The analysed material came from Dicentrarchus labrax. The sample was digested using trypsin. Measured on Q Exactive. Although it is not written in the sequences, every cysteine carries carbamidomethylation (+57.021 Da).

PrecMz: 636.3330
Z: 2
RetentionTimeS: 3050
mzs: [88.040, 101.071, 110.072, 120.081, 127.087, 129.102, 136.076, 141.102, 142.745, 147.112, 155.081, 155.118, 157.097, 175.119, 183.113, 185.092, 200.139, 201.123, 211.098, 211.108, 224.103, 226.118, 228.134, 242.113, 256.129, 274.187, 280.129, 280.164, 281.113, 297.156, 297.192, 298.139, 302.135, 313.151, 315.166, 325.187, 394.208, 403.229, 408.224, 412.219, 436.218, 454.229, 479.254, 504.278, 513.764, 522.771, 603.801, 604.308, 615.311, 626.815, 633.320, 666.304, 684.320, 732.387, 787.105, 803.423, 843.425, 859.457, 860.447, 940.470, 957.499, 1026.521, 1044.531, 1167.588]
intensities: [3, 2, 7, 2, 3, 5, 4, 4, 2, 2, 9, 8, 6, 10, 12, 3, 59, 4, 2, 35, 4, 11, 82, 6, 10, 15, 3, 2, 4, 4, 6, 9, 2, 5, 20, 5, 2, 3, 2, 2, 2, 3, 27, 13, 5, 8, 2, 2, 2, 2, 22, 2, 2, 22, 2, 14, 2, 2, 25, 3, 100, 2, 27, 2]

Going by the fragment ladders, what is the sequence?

The precursor is at m/z 636.3330, its charge is 2+, and its neutral mass is 1270.651 Da.

Stepping through the y ions from the C-terminus, beginning from water plus a proton (19.018):
y1 175.119: +156.101 = R
y2 274.187: +99.068 = V
y3 403.229: +129.042 = E
y4 504.278: +101.049 = T
y5 633.320: +129.042 = E
y6 732.387: +99.067 = V
y7 803.423: +71.036 = A
y8 860.447: +57.024 = G
y9 957.499: +97.052 = P
y10 1044.531: +87.032 = S
Beyond the last y ion, up to the whole peptide (MH+): 227.13 = perhaps A + R, or L/I + N, or Q + V (order unknown)

Series: b; read from: N-terminus; start: a proton (1.007):
b2 228.134: +227.127 = perhaps A + R, or L/I + N, or Q + V (order unknown)
b3 315.166: +87.032 = S
b4 412.219: +97.053 = P

That gives (227.127 Da)SPGAVETEVR; these steps do not settle the rest.

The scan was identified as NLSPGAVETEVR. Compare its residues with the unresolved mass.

227.127: NL, 227.127 by calculation
Whole peptide: calculated 1270.652 Da, measured 1270.651.

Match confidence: 0.99
Peaks accounted for: 127.087 int PG-CO, 155.081 int PG, 157.097 int SP-CO, 175.119 y1, 183.113 int LS-H2O, 185.092 int SP, 200.139 a2, 201.123 int LS, 211.108 b2-NH3, 224.103 int SPG-H2O, 226.118 int PGA, 228.134 b2, 242.113 int SPG, 274.187 y2, 297.156 b3-H2O, 298.139 b3-NH3, 313.151 int SPGA, 315.166 b3, 325.187 int PGAV, 394.208 b4-H2O, 403.229 y3, 412.219 b4, 454.229 int PGAVE, 479.254 y9(2+), 504.278 y4, 513.764 y10-H2O(2+), 522.771 y10(2+), 615.311 y5-H2O, 633.320 y5, 732.387 y6, 803.423 y7, 843.425 y8-NH3, 860.447 y8, 940.470 y9-NH3, 957.499 y9, 1026.521 y10-H2O, 1044.531 y10